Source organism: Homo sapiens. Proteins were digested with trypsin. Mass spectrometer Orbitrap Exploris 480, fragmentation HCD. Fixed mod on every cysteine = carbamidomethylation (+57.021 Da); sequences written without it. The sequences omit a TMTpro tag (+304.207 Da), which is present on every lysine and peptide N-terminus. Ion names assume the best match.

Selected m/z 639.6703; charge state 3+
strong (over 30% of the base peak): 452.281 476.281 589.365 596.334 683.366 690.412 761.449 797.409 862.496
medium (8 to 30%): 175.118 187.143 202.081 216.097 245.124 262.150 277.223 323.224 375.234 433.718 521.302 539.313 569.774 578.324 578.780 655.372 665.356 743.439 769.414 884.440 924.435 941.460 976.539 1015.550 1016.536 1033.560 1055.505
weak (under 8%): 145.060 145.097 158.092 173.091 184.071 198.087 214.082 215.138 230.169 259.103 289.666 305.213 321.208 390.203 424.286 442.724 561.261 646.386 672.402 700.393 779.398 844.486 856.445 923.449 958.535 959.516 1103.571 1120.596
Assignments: y1 +R = 175.118 | y2 +S = 262.150 | y3 +I = 375.234 | y4 +T = 476.281 | y5 +L = 589.365 | y6 +T = 690.412 | y7 +A = 761.449 | y8 +T = 862.496 | y9 +N = 976.539 | y10 +G = 1033.560 | y11 +S = 1120.596 | b1 +F = 452.281 | b2 +S = 539.313 | b3 +G = 596.334 | b4 +S = 683.366 | b5 +N = 797.409 | b6 +S = 884.440 | b7 +G = 941.460 | b8 +N = 1055.505 | y1-NH3 = 158.092 | y2-NH3 = 245.124 | y6-H2O = 672.402 | y7-H2O = 743.439 | y8-H2O = 844.486 | y9-H2O = 958.535 | y9-NH3 = 959.516 | y10-H2O = 1015.550 | y10-NH3 = 1016.536 | y11-NH3 = 1103.571 | b2-H2O = 521.302 | b3-H2O = 578.324 | b4-H2O = 665.356 | b5-H2O = 779.398 | b7-H2O = 923.449 | b7-NH3 = 924.435 | a1 = 424.286 | a4 = 655.372 | a5 = 769.414 | a6 = 856.445 | SG internal = 145.060 | TA-CO internal = 145.097 | TA internal = 173.091 | SN-H2O internal = 184.071 | TL-CO internal = 187.143 | NT-H2O internal = 198.087 | SN internal = 202.081 | TL internal = 215.138 | NT internal = 216.097 | GSN internal = 259.103 | cleaved tag = 305.213
What it could be: {"FSGSNSGNTATLTISR": "99%"}
Mods: only the fixed ones
Chemical formula: C74[13C]7H134N22[15N]2O29
Calculated mass: 1915.9924 Da
Precursor mass error: -1.7 ppm
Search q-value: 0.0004
Residues the ladder does not order: none